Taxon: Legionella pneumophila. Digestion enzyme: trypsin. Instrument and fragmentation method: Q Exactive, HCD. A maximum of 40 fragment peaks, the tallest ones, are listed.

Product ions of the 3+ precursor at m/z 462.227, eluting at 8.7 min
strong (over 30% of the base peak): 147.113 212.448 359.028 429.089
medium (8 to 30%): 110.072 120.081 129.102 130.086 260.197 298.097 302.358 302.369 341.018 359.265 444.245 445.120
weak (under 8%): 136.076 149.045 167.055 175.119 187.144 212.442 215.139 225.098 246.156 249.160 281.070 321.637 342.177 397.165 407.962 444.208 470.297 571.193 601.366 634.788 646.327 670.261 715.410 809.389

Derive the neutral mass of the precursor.
The calculation (m/z − 1.00728) × 3 returns 1383.659 Da.

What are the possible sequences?
* VC[Carbamidomethyl]HSGENNQVIK, 0.99

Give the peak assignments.
110.072 -> immonium H | 129.102 -> y1-18 | 130.086 -> y1-17 | 147.113 -> y1 | 260.197 -> y2 | 342.177 -> internal NQV | 359.265 -> y3 | 397.165 -> b3 | 470.297 -> y4-17 | 601.366 -> y5 | 634.788 -> y11-17(2+) | 670.261 -> b6 | 715.410 -> y6

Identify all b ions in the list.
b3 and b6.

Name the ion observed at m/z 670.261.
m/z 670.261 corresponds to b6, i.e. the first 6 residues (VCHSGE), charge 1+.

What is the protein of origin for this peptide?
Lpg2637 family Dot/Icm T4SS effector (JBK99_04015, A0AAN5PZ45), residues 111 to 122; the same sequence is also encoded elsewhere (other genes: 2).